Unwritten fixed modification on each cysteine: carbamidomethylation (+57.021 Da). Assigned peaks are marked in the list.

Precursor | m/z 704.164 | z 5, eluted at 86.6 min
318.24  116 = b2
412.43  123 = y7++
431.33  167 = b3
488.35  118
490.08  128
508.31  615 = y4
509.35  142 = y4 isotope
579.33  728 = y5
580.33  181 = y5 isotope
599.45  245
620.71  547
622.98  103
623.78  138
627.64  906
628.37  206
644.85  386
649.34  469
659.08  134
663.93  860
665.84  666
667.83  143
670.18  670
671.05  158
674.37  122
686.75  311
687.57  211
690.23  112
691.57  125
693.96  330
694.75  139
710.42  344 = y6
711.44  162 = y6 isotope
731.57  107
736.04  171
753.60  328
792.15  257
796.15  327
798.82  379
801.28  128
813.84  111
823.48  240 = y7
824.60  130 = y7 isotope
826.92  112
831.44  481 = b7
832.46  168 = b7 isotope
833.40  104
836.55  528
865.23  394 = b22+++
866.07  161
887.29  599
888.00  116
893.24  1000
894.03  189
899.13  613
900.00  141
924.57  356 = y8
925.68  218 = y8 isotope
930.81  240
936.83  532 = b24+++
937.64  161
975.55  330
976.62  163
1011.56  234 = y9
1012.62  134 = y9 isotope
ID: FK(ac)LLGDDPKEEEKLESHLQNLSTLMAPTYK
Match confidence: 55%
Other contenders: (ac)-FKLLGDDPKEEEKLESHLQNLSTLMAPTYK (25%); FKLLGDDPK(ac)EEEKLESHLQNLSTLMAPTYK (5%); FKLLGDDPKEEEK(ac)LESHLQNLSTLMAPTYK (5%)
Protein's organism: Homo sapiens; Measured neutral mass: 3515.784 Da

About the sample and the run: Enzyme: trypsin. The spectra come from LTQ Orbitrap Elite, and fragmentation was by CID. Fragment tolerance: 0.5 m/z.